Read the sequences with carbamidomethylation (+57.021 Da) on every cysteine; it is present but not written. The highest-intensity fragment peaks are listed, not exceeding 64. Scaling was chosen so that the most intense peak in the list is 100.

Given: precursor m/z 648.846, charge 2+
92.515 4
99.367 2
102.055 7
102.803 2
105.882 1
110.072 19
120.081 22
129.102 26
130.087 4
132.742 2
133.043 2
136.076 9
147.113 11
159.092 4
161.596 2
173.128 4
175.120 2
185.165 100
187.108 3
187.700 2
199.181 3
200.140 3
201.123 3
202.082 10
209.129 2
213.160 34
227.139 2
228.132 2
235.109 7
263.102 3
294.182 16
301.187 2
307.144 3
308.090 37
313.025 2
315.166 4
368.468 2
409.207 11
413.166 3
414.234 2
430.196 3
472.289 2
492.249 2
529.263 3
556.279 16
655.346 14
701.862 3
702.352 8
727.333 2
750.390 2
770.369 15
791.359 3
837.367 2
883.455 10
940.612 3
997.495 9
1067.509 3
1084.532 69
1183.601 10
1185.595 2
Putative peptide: IVSNLDVFDFK
Certainty: confident
Competing matches: none in contention
Molecular formula: C61H93N13O18; Intensity explained: 72%; Organism: Ixodes scapularis; Residues the ladder does not order: none
Annotated peaks: 185.165 a2, 1084.532 y9, 213.160 b2, 129.102 y1-H2O, 120.081 imm. F, 556.279 y4, 294.182 y2, 770.369 y6, 655.346 y5, 409.207 y3, 147.113 y1, 1183.601 y10, 202.082 internal SN, 883.455 y7, 997.495 y8, 235.109 internal FD-CO, 130.087 y1-NH3, 315.166 internal SNL, 263.102 internal FD, 187.108 internal VS, 430.196 internal SNLD, 1067.509 y9-NH3, 414.234 b4

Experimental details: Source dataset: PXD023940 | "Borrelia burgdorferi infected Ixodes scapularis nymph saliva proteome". Experimental condition: organism: Ixodes scapularis; material: saliva. The digesting enzyme was trypsin. Instrument: Q Exactive.